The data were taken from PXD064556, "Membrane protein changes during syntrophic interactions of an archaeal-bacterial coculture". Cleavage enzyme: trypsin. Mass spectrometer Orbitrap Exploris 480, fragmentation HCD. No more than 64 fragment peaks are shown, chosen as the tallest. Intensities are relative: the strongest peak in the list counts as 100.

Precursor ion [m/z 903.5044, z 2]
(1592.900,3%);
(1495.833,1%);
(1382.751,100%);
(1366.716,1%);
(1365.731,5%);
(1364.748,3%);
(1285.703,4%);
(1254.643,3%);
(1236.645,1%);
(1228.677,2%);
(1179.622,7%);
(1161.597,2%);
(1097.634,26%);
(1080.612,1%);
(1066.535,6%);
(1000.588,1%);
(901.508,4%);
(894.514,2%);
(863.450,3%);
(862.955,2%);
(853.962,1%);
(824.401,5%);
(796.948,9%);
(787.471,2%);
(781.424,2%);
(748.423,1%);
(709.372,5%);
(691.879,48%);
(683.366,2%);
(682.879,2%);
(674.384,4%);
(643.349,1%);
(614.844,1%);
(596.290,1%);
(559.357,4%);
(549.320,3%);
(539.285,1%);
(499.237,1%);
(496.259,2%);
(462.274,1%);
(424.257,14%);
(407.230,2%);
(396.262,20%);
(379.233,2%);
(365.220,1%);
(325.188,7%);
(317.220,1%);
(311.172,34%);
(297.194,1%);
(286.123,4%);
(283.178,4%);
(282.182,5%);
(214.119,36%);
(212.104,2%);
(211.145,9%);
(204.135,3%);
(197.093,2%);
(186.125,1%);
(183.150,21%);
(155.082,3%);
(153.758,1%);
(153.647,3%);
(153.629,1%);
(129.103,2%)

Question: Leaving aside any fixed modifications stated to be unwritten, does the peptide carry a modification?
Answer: No reportable modification.

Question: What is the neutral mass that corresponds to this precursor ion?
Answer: 1804.994 Da, found by subtracting 1.00728 from the m/z and multiplying the difference by 2.

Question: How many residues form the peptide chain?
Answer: Peptide length = 17 residues.

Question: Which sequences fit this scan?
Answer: VNPIPGMPVNIDNKIGK
Reliability: 0.99

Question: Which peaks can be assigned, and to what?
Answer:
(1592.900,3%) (y15);
(1495.833,1%) (y14);
(1382.751,100%) (y13);
(1366.716,1%) (?);
(1365.731,5%) (y13-NH3);
(1364.748,3%) (y13-H2O);
(1285.703,4%) (y12);
(1254.643,3%) (?);
(1236.645,1%) (?);
(1228.677,2%) (y11);
(1179.622,7%) (?);
(1161.597,2%) (?);
(1097.634,26%) (y10);
(1080.612,1%) (y10-NH3);
(1066.535,6%) (?);
(1000.588,1%) (y9);
(901.508,4%) (y8);
(894.514,2%) (?);
(863.450,3%) (?);
(862.955,2%) (?);
(853.962,1%) (y16^2);
(824.401,5%) (?);
(796.948,9%) (y15^2);
(787.471,2%) (y7);
(781.424,2%) (?);
(748.423,1%) (y14^2);
(709.372,5%) (b7);
(691.879,48%) (y13^2);
(683.366,2%) (y13-NH3^2);
(682.879,2%) (y13-H2O^2);
(674.384,4%) (y6);
(643.349,1%) (y12^2);
(614.844,1%) (y11^2);
(596.290,1%) (int. PGMPVN);
(559.357,4%) (y5);
(549.320,3%) (y10^2);
(539.285,1%) (int. PVNID);
(499.237,1%) (?);
(496.259,2%) (int. PIPGM);
(462.274,1%) (?);
(424.257,14%) (b4);
(407.230,2%) (b4-NH3);
(396.262,20%) (a4);
(379.233,2%) (?);
(365.220,1%) (int. PIPG);
(325.188,7%) (int. NPI);
(317.220,1%) (y3);
(311.172,34%) (b3);
(297.194,1%) (?);
(286.123,4%) (int. PGM);
(283.178,4%) (a3);
(282.182,5%) (?);
(214.119,36%) (b2);
(212.104,2%) (int. NP);
(211.145,9%) (int. PI);
(204.135,3%) (y2);
(197.093,2%) (b2-NH3);
(186.125,1%) (a2);
(183.150,21%) (int. PI-CO);
(155.082,3%) (int. PG);
(153.758,1%) (?);
(153.647,3%) (?);
(153.629,1%) (?);
(129.103,2%) (y1-H2O)

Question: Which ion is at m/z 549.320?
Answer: m/z 549.320 represents y10^2, namely the last 10 residues (PVNIDNKIGK), charge 2+.

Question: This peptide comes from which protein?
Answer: peptidylprolyl isomerase (slyD, Q6LZQ2, Methanococcus maripaludis), residues 100 to 116.

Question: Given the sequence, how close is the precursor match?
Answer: The m/z should be 903.5007 in theory, so the error is +4.0 ppm.